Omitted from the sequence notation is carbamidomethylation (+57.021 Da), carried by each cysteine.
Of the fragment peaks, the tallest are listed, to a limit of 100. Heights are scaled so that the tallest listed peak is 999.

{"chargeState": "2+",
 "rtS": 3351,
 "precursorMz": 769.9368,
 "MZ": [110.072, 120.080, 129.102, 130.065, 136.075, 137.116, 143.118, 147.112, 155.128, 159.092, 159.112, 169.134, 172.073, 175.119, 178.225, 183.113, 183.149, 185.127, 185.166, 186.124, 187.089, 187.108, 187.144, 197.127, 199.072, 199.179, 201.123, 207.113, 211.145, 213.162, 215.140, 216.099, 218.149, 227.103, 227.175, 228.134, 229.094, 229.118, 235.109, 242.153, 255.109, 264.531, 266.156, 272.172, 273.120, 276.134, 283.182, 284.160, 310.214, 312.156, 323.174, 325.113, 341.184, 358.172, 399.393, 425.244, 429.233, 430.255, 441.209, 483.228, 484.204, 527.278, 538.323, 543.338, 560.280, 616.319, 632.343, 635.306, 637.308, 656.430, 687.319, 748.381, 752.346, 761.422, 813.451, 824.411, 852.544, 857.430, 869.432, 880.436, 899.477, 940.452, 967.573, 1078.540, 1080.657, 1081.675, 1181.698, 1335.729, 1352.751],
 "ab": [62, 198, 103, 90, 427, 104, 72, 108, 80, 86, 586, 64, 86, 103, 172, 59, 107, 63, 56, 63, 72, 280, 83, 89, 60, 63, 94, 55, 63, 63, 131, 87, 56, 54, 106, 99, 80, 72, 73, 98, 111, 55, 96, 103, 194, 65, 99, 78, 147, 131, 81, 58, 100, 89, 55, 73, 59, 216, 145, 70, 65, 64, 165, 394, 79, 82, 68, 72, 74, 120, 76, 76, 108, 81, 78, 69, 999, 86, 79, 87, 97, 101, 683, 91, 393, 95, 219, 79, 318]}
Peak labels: y_1 155.13, y_2 283.18, y_3 430.26, y_4 543.34, y_5 656.43, y_7 852.54, y_8 967.57, y_9 1080.66, y_10 1181.70, y_12 1352.75, b_2 187.11, b_4 358.17, y_1-H2O 137.12, y_2-NH3 266.16, y_12-NH3 1335.73, b_5-H2O 441.21, a_2 159.11, parent-NH3++ 761.42, int PV-CO 169.13, int GN 172.07, int VI-CO 185.17, int TI-CO 187.14, int PV 197.13, int IL-CO 199.18, int ID-CO 201.12, int VI 213.16, int TI 215.14, int NT 216.10, int IL 227.18, int ID 229.12, int GNT-H2O 255.11, int GNT 273.12, int FQ 276.13, int PVI 310.21, int DPV 312.16, immonium F 120.08
Call: SVGNTIDPVILFQK[Label:13C(6)15N(2)] - 99%
Modifications: a heavy SILAC label on K14 | Precursor mass error: -0.3 ppm | Explained intensity: 59% | Bonds covered: 10 of 13 | Observed mass: 1537.859 Da | Residues the ladder does not order: S1-V2, G3-N4, P8-V9

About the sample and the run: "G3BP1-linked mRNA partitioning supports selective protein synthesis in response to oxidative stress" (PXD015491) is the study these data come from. The sample is from Homo sapiens. Sample conditions: strain: PC-3; material: cells; extract: streptavidin pull-down of APEX-biotinylated proteins; silac mix: light empty-vector APEX control and heavy APEX-G3BP1. The peptides come from proteins digested with trypsin. Fragmentation: HCD; instrument: Orbitrap Fusion Lumos.